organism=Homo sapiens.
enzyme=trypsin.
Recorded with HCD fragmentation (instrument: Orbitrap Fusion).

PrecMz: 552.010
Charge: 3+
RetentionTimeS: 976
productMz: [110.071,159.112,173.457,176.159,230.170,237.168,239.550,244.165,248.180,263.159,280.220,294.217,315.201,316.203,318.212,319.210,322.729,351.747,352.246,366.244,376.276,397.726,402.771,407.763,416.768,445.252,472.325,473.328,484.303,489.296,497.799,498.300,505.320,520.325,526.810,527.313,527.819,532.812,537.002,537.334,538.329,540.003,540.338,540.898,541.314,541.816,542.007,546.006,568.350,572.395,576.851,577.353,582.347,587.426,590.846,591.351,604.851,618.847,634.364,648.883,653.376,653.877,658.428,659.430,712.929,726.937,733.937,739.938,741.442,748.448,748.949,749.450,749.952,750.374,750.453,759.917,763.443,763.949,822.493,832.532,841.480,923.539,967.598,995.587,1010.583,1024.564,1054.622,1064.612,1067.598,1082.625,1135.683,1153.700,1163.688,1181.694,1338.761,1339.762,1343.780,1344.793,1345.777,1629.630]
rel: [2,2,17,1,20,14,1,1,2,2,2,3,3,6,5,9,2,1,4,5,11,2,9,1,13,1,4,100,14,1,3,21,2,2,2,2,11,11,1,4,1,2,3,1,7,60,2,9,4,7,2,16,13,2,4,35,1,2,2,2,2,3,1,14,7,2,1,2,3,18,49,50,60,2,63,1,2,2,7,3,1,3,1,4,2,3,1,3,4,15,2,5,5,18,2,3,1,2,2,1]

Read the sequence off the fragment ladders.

For the precursor at m/z 552.010 in charge state 3+, the neutral mass is 1653.008 Da.

y ladder, read from the C-terminal end, beginning with water plus a proton (19.018):
y1 376.276: +357.258 = K(+229.16)
y2 473.328: +97.052 = P
y3 572.395: +99.067 = V
y4 659.430: +87.035 = S
y5 822.493: +163.063 = Y
y6 923.539: +101.046 = T
y8 1067.598: +144.059 = a gap (could be G + S, in either order)
What is left from the last y ion to MH+: 586.42 = K(+229.16) with the terminal +229.16

We read the b series from the N-terminus, starting from a proton (1.007):
b1 587.426: +586.419 = K(+229.16) with the terminal +229.16
b? 832.532: +245.106 = an unassigned stretch
b? 995.587: +163.055 = Y
b? 1082.625: +87.038 = S
b? 1181.694: +99.069 = V
Last b ion to whole peptide (MH+, less water): 454.31 = a gap (could be K(+229.16) + P, in either order)

Result: (tmt)-K(tmt)<gap 144.059>TYSVPK(tmt), incomplete where a mass is shown.

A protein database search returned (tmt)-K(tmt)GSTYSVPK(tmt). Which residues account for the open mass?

GS weighs 144.053, for the gap of 144.059.
Its calculated mass is 1653.007 Da, and the precursor gives 1653.008.

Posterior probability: 99%
Fragment ions: 230.17 = cleaved tag, 237.17 = y2^2, 294.22 = b1^2, 322.73 = b2^2, 366.24 = b3^2, 376.28 = y1, 407.76 = b4-H2O^2, 416.77 = b4^2, 473.33 = y2, 489.30 = b5-H2O^2, 498.30 = b5^2, 532.81 = b6-H2O^2, 541.82 = b6^2, 546.01 = precursor-H2O^3, 572.40 = y3, 582.35 = b7-H2O^2, 587.43 = b1, 591.35 = b7^2, 659.43 = y4, 822.49 = y5, 832.53 = b4, 923.54 = y6, 967.60 = a5, 995.59 = b5, 1054.62 = a6, 1064.61 = b6-H2O, 1067.60 = y8, 1082.63 = b6, 1153.70 = a7, 1163.69 = b7-H2O, 1181.69 = b7